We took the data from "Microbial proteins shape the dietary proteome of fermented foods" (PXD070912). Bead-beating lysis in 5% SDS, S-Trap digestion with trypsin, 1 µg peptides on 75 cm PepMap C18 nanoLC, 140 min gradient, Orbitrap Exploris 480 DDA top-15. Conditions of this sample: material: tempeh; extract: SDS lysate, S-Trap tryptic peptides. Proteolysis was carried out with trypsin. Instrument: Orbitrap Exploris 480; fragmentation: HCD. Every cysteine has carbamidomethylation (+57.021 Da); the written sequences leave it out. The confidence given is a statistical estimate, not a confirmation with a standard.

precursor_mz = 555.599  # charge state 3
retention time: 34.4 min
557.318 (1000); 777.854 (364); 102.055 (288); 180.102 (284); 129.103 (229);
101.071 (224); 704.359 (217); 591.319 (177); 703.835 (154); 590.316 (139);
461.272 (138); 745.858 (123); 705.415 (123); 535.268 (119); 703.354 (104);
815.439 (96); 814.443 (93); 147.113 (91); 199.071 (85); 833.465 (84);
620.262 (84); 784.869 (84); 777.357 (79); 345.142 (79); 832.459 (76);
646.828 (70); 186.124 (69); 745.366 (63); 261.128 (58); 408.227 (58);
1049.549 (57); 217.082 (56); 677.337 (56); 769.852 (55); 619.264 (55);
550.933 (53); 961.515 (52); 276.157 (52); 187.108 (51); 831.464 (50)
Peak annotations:
y1: 147.113
y2: 276.157
y4: 461.272
y5: 590.316
y7: 831.464
b2: 261.128
y1-H2O: 129.103
imm Q: 101.071
imm E: 102.055
Candidate sequences: {"IM[Oxidation]DNQSEQLEGKEK": "very likely"}
Molecular formula: C67H113N19O28S | Calculated monoisotopic mass: 1663.7723 Da | Matched intensity: 24% | Measured neutral mass: 1663.775 Da | Order not shown by the fragments: I1-M2, D3-E7, Q8-L9, G11-K12